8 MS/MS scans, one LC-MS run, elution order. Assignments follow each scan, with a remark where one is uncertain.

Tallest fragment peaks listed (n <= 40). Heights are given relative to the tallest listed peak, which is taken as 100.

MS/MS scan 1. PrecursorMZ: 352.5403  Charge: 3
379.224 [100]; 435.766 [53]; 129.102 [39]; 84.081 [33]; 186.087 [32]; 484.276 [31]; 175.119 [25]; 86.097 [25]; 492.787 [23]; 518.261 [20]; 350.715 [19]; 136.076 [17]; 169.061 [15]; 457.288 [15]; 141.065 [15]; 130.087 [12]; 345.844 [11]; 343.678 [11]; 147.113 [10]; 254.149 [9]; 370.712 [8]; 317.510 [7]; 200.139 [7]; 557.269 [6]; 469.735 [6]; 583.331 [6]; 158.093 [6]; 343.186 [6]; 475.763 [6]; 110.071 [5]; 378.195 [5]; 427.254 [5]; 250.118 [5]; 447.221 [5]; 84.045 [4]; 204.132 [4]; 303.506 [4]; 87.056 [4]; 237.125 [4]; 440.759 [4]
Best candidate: ANIGSRPGKR [0.98]
Mods: none
Fragment ions: 175.119 [y1]; 457.288 [y4]; 350.715 [y6^2]; 379.224 [y7^2]; 435.766 [y8^2]; 492.787 [y9^2]; 186.087 [b2]; 370.712 [y7-17^2]; 427.254 [y8-17^2]; 484.276 [y9-17^2]; 169.061 [b2-17]; 158.093 [a2]; 84.081 [immonium K-17]; 86.097 [immonium L/I]; 87.056 [immonium N]

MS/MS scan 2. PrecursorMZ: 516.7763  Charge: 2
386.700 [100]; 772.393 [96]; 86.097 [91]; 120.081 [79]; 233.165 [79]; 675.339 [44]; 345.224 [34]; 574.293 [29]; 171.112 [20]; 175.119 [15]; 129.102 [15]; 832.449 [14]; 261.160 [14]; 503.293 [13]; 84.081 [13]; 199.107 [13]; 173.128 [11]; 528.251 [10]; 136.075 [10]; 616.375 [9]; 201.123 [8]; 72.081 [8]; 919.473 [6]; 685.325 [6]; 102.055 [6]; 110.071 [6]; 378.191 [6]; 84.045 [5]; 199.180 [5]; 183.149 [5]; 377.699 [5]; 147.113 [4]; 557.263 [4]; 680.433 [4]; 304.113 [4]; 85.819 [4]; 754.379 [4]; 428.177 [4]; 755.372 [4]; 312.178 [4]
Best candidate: FLPTNDGIR [0.90]
Mods: none
Fragment ions: 175.119 [y1]; 345.224 [y3]; 574.293 [y5]; 675.339 [y6]; 772.393 [y7]; 386.700 [y7^2]; 261.160 [b2]; 557.263 [y5-17]; 754.379 [y7-18]; 755.372 [y7-17]; 377.699 [y7-18^2]; 378.191 [y7-17^2]; 233.165 [a2]; 171.112 [GI internal]; 199.107 [PT internal]; 428.177 [PTND internal]; 86.097 [immonium L/I]; 120.081 [immonium F]

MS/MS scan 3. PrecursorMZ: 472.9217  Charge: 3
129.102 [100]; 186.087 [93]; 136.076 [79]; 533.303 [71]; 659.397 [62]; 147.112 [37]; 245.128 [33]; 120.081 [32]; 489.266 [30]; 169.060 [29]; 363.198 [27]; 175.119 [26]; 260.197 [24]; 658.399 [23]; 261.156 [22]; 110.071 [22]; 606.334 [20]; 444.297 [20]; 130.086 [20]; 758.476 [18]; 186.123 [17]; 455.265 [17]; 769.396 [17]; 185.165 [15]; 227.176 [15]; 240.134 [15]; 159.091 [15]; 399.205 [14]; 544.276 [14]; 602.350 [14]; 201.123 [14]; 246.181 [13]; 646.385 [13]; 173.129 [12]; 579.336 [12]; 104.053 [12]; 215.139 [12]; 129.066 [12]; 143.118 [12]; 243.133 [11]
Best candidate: NSEKVWAIVENK [0.85]
Mods: none
Fragment ions: 147.112 [y1]; 261.156 [y2]; 489.266 [y4]; 602.350 [y5]; 129.102 [y1-18]; 130.086 [y1-17]; 399.205 [b7-18^2]; 159.091 [immonium W]

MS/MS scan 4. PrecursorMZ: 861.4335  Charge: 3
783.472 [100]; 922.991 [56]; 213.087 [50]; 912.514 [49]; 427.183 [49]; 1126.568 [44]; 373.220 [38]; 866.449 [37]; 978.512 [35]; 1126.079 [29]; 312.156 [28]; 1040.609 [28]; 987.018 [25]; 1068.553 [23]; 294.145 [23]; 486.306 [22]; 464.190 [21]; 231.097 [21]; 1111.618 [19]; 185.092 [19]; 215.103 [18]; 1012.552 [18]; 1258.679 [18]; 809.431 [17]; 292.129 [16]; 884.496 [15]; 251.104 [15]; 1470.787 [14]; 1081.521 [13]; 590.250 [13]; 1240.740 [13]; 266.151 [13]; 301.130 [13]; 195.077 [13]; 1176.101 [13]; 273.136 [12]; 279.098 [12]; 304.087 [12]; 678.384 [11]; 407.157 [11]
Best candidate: not identified
A peptide near this m/z would explain some peaks: ETVDYQLNFDDSLKEPTVLPTR (3+), giving 231.097 [b2]; 373.220 [y3]; 486.306 [y4]; 783.472 [y7]; 912.514 [y8]; 1040.609 [y9]; 1470.787 [y13]

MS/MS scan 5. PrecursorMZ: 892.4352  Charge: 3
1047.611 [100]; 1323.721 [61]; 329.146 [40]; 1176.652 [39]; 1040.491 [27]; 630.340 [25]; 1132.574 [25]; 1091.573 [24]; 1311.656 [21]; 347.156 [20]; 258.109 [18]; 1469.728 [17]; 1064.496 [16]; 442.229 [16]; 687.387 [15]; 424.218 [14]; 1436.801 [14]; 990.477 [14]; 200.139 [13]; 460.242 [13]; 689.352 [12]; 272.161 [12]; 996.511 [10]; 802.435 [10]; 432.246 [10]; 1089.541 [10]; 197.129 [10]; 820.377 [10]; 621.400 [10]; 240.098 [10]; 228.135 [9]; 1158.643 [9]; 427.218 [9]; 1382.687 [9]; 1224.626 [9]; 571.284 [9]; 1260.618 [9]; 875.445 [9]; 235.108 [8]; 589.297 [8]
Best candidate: QRYWGEPFPVYYVDGMPQMIAK [0.90]
Mods: none
Fragment ions: 687.387 [y6]; 875.445 [y8]; 990.477 [y9]; 1089.541 [y10]; 820.377 [b6]; 1064.496 [b8]; 1260.618 [b10]; 200.139 [y2-18]
Likely co-fragmented peptide: STSALFEPTLDYVIVK (2+), giving 347.156 [b4]; 460.242 [b5]; 621.400 [y5]; 1047.611 [y9]; 1176.652 [y10]; 1323.721 [y11]; 1436.801 [y12]

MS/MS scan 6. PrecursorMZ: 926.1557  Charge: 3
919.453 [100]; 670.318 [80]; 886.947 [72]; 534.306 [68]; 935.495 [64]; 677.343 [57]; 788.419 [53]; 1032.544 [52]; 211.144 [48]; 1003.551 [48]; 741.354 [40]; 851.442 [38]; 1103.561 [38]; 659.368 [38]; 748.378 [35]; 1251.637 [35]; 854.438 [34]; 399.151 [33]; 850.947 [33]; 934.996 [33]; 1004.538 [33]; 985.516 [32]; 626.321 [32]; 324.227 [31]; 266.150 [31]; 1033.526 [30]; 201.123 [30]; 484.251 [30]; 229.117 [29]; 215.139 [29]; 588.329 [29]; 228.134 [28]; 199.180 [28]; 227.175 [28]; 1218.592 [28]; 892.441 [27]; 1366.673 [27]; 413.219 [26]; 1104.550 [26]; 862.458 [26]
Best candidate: no confident match

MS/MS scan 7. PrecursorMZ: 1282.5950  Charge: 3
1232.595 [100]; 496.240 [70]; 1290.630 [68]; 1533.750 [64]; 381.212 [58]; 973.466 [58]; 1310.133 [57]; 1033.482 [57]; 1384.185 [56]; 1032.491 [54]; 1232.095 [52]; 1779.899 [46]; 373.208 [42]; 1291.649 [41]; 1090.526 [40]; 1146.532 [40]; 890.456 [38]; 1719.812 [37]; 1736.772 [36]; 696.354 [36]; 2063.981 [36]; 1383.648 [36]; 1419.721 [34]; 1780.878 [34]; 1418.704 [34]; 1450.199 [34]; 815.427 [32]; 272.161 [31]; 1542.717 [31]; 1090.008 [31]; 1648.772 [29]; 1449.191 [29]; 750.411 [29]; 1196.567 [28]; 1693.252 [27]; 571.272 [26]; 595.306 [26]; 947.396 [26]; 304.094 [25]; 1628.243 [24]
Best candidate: not identified

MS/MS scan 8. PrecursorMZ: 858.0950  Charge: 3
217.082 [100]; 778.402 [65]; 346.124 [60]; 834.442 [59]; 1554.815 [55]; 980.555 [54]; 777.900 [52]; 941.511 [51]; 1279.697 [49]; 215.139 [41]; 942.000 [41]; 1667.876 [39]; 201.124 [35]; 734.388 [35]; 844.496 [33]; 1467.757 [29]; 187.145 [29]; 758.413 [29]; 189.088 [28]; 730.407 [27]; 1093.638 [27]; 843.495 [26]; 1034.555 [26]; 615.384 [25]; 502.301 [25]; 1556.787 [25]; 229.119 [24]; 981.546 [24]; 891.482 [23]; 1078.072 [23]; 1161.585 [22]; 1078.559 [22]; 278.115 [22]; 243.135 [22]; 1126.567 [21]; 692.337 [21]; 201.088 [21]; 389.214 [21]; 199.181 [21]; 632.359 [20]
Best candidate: no peptide assigned
A peptide near this m/z would explain some peaks: TDEASGQTIISGMGELHLDIIVDR (3+), giving 217.082 [b2]; 346.124 [b3]; 389.214 [y3]; 502.301 [y4]; 615.384 [y5]; 730.407 [y6]; 843.495 [y7]; 980.555 [y8]; 1093.638 [y9]; 1279.697 [y11]; 1467.757 [y13]; 1667.876 [y15]

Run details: This one is from Maribacter sp. MAR_2009_72. Cells pelleted, bead-beating lysis, short SDS-PAGE run, in-gel trypsin digestion, C18 desalting; EASY-nLC 1200 with self-packed C18 column, 85 min gradient, Q Exactive HF data-dependent top 15 acquisition, label-free quantification. The sample: strain: MAR_2009_72 (DSM 29384); material: cells; medium: HaHa_100V with 0.3 g/L casamino acids; treatment: galactose; dose: 2 g/L; time: harvest at OD600 0.25. Enzymatic digestion was performed using trypsin. Instrument used: Q Exactive HF. Fragmentation used: HCD.